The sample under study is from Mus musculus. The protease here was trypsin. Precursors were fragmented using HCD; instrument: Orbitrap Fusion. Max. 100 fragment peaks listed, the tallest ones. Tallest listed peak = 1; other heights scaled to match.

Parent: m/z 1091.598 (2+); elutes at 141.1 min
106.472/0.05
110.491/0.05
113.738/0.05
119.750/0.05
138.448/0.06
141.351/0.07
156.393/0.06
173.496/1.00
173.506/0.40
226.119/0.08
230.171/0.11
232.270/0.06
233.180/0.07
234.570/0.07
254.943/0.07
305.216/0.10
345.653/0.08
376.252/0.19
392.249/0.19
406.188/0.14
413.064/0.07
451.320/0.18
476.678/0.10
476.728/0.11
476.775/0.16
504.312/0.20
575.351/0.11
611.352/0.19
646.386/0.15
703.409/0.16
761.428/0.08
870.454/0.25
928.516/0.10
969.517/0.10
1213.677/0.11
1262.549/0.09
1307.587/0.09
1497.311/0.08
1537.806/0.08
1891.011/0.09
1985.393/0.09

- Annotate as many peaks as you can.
  451.320,y1
611.352,y2
870.454,y4
969.517,y5
376.252,b1
504.312,b3
575.351,b4
646.386,b5
703.409,b6
928.516,b9
1213.677,b12
226.119,int(GPA)
305.216,whole tag

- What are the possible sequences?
  1. [TMTpro]-AGAAAGGPATLAVC[Carbamidomethyl]VC[Carbamidomethyl]K[TMTpro] - very strong

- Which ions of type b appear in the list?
  b1, b3, b4, b5, b6, b9 and b12.

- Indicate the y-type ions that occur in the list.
  y1, y2, y4 and y5.